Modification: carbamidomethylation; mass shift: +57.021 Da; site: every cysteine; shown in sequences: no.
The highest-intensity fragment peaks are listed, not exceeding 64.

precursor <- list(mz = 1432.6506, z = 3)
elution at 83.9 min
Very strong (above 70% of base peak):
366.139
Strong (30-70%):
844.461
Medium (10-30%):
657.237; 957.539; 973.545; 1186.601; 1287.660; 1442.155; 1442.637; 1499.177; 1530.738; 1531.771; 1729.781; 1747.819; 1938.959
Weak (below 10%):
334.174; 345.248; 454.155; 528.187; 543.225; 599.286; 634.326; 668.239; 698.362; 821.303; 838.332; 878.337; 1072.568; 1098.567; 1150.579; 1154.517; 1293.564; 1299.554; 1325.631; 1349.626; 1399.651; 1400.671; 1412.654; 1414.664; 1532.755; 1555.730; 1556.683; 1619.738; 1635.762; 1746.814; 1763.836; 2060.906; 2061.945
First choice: AVYTCNEGYQLLGEIN[+0.9840]YRECDTDGWTNDIPICEVVK (35%)
Observed mass: 4294.930 Da
Labelled peaks:
m/z 334.174: b(3)
m/z 345.248: y(3)
m/z 599.286: int. PICEV
m/z 634.326: y(5)
m/z 821.303: b(7)-NH3
m/z 838.332: b(7)
m/z 844.461: y(7)
m/z 878.337: b(8)-NH3
m/z 957.539: y(8)
m/z 1072.568: y(9)
m/z 1186.601: y(10)
m/z 1287.660: y(11)
m/z 1299.554: b(11)
m/z 1349.626: y(22)++
m/z 1412.654: b(12)
m/z 1442.637: y(24)++
m/z 1499.177: y(25)++
m/z 1530.738: y(13)
m/z 1555.730: y(26)++
m/z 1619.738: y(27)++
m/z 1729.781: y(29)++
m/z 1746.814: y(15)
m/z 1747.819: y(15) isotope

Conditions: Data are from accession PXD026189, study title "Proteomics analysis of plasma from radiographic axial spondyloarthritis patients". Sample: Homo sapiens. Plasma depleted of six abundant proteins (Hu6 affinity cartridge), short SDS-PAGE migration, single band excised, trypsin digestion, label-free LC-MS/MS on Q Exactive HF. Recorded for this sample: material: depleted plasma; treatment: adalimumab; clinical group: axial spondyloarthritis, responder. The sample was digested using trypsin. Measurements were performed with Q Exactive HF as the instrument.